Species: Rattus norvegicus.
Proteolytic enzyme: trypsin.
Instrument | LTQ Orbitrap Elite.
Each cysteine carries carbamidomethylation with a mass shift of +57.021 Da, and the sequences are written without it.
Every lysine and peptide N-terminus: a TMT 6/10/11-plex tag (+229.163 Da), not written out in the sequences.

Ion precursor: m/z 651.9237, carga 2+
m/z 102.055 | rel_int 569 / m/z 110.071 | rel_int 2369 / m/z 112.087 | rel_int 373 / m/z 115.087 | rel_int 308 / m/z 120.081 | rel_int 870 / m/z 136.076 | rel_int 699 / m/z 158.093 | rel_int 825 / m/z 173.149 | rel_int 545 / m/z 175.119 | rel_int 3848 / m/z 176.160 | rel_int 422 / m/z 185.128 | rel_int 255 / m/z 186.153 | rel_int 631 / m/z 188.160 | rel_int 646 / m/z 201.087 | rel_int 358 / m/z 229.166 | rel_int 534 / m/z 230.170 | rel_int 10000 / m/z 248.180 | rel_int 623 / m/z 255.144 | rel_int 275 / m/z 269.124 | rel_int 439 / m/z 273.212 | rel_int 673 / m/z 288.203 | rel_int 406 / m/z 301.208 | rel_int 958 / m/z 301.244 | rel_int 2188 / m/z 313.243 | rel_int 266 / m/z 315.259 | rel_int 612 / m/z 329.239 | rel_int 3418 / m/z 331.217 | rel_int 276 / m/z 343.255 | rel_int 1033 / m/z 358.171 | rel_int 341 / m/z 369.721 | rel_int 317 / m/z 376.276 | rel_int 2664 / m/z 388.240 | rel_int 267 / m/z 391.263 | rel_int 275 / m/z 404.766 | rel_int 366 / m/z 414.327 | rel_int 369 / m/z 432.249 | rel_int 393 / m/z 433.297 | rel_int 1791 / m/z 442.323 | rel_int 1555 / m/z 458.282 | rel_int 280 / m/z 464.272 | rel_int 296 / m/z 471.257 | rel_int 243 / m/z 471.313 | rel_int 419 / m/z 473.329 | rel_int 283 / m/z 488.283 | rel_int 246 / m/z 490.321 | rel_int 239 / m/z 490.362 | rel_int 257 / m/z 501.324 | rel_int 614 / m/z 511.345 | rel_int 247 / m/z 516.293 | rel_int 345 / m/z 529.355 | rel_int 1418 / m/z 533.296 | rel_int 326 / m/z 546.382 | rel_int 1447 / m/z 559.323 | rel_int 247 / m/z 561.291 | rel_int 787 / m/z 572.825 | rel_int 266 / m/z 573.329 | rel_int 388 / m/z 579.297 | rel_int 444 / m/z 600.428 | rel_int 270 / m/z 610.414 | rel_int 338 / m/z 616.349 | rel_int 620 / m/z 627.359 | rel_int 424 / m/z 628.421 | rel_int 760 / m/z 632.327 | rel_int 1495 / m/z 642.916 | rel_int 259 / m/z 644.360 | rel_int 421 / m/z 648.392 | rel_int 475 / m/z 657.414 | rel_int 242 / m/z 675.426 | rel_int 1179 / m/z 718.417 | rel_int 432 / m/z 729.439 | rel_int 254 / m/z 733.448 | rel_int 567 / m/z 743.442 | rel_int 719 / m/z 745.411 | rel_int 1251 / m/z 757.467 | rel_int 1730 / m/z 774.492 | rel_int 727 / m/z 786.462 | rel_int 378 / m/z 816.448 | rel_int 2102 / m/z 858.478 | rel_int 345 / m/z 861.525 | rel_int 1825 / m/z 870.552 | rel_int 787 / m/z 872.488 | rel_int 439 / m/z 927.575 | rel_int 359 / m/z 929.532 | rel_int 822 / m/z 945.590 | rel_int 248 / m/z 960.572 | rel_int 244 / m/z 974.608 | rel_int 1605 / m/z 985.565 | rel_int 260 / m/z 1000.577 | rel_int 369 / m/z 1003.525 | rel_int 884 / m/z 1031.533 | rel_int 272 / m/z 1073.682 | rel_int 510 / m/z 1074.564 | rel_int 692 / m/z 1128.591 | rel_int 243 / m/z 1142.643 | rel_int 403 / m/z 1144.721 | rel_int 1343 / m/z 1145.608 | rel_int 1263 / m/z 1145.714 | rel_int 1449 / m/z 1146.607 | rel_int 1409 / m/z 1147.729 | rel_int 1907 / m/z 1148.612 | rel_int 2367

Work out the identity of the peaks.
y(1) +K 376.28
y(2) +G 433.30
y(3) +L 546.38
y(4) +E 675.43
y(5) +V 774.49
y(6) +S 861.53
y(7) +L 974.61
b(1) +V 329.24
b(2) +L 442.32
b(3) +S 529.36
b(4) +V 628.42
b(5) +E 757.47
b(6) +L 870.55
b(7) +G 927.58
y(4)-H2O 657.41
b(3)-H2O 511.35
b(4)-H2O 610.41
a(1) 301.24
a(2) 414.33
a(4) 600.43
parent-H2O 2+ 642.92
immonium E 102.06
whole tag 230.17

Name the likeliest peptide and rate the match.
* VLSVELGK - secure

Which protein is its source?
Acyl-CoA (8-3)-desaturase (Fads1, Q920R3), residues 247 to 254.

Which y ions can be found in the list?
y1, y2, y3, y4, y5, y6 and y7.

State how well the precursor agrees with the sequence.
Computed m/z 651.9235, giving +0.3 ppm error.